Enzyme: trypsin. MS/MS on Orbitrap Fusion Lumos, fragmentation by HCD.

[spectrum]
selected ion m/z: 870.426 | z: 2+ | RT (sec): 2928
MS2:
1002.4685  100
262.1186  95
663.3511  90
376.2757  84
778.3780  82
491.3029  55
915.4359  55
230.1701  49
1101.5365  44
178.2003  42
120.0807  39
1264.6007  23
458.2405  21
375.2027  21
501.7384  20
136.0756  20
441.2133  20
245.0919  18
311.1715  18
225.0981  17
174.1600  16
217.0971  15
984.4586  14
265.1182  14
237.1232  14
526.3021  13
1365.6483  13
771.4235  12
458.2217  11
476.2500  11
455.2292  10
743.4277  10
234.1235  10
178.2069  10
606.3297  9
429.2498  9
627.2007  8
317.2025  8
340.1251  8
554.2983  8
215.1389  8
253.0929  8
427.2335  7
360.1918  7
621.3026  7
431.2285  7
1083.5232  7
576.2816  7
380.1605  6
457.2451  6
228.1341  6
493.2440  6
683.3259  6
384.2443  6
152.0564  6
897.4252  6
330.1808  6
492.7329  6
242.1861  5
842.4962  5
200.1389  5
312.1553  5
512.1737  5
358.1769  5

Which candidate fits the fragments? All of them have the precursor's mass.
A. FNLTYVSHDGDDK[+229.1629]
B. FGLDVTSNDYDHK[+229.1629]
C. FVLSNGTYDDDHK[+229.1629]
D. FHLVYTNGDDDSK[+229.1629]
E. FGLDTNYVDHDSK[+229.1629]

A, i.e. FNLTYVSHDGDDK[+229.1629]. Count the b and y ions that match: 16 for A, 1 for B, 1 for C, 1 for D and 1 for E.

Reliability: 0.99
Matched peaks:
  120.08 imm. F
  136.08 imm. Y
  200.14 internal NL-CO
  215.14 internal LT
  225.10 internal SH
  228.13 internal NL
  230.17 whole tag
  234.12 a(2)
  237.12 internal TY-CO
  245.09 b(2)-NH3
  253.09 internal HD
  262.12 b(2)
  265.12 internal TY
  340.13 internal SHD
  358.18 b(3)-NH3
  375.20 b(3)
  376.28 y(1)
  458.22 y(6)²⁺
  458.24 b(4)-H2O
  476.25 b(4)
  491.30 y(2)
  492.73 y(7)-H2O²⁺
  501.74 y(7)²⁺
  606.33 y(3)
  621.30 b(5)-H2O
  663.35 y(4)
  683.33 y(10)²⁺
  778.38 y(5)
  897.43 y(6)-H2O
  915.44 y(6)
  984.46 y(7)-H2O
  1002.47 y(7)
  1083.52 y(8)-H2O
  1101.54 y(8)
  1264.60 y(9)
  1365.65 y(10)